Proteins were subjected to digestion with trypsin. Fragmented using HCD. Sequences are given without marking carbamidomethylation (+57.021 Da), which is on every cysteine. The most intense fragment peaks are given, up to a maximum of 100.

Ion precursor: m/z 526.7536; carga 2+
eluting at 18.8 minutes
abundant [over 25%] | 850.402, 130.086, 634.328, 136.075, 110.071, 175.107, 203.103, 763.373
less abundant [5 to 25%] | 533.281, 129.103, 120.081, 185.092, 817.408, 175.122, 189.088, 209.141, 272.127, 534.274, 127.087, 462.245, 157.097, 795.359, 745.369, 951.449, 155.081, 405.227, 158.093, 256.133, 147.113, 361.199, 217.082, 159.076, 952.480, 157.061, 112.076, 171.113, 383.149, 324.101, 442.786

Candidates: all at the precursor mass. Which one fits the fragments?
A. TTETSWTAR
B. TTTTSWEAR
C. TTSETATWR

The answer is TTSETATWR, option C.

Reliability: very strong
What each peak is: 850.402 is y7 | 634.328 is y5 | 175.107 is a2 | 203.103 is b2 | 763.373 is y6 | 533.281 is y4 | 185.092 is b2-18 | 189.088 is internal TS | 272.127 is b3-18 | 462.245 is y3 | 951.449 is y8 | 158.093 is y1-17 | 361.199 is y2 | 217.082 is internal SE